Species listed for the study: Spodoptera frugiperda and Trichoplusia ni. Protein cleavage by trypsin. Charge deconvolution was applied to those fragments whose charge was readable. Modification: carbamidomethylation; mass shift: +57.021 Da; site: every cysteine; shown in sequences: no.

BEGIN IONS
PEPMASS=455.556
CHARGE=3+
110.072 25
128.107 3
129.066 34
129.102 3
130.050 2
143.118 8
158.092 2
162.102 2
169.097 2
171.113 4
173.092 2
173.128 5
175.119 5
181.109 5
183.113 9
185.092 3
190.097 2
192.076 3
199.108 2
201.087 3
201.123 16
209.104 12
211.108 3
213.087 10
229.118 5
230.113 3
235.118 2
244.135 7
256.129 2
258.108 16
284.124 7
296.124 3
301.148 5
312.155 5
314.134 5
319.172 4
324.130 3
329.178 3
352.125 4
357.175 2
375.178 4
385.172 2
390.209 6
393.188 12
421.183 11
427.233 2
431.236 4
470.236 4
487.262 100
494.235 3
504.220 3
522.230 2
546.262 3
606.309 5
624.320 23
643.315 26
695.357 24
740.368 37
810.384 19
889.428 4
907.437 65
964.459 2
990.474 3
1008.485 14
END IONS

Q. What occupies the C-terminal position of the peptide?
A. It is arginine (R).

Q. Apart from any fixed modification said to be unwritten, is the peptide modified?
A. None.

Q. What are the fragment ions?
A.
| m/z | ion |
|---|---|
| 175.119 | y1 |
| 319.172 | y3 |
| 390.209 | y4 |
| 487.262 | y5 |
| 244.135 | y5^2 |
| 624.320 | y6 |
| 695.357 | y7 |
| 810.384 | y8 |
| 907.437 | y9 |
| 1008.485 | y10 |
| 129.066 | b2 |
| 258.108 | b3 |
| 357.175 | b4 |
| 158.092 | y1-17 |
| 470.236 | y5-17 |
| 606.309 | y6-18 |
| 889.428 | y9-18 |
| 990.474 | y10-18 |
| 230.113 | a3 |
| 169.097 | internal-PA |
| 171.113 | internal-TP-28 |
| 173.092 | internal-AE-28 |
| 173.128 | internal-VT-28 |
| 181.109 | internal-AH-28 |
| 183.113 | internal-VT-18 |
| 185.092 | internal-PD-28 |
| 199.108 | internal-TP |
| 201.087 | internal-AE |
| 201.123 | internal-VT |
| 209.104 | internal-AH |
| 211.108 | internal-EV-18 |
| 213.087 | internal-PD |
| 229.118 | internal-EV |
| 235.118 | internal-HP |
| 256.129 | internal-PAS |
| 284.124 | internal-PDA |
| 296.124 | internal-TPD-18 |
| 314.134 | internal-TPD |
| 324.130 | internal-DAH |
| 385.172 | internal-TPDA |
| 393.188 | internal-HPAS |
| 421.183 | internal-PDAH |
| 110.072 | immonium H |

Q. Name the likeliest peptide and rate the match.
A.
  GAEVTPDAHPASGR 99%

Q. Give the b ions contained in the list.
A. b2, b3 and b4.

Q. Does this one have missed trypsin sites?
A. No.

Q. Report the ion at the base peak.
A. The signal at m/z 487.262 is annotated y5: the last 5 residues (PASGR), charge 1+.

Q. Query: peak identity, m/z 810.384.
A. The peak at m/z 810.384 belongs to y8, i.e. the last 8 residues (DAHPASGR), charge 1+.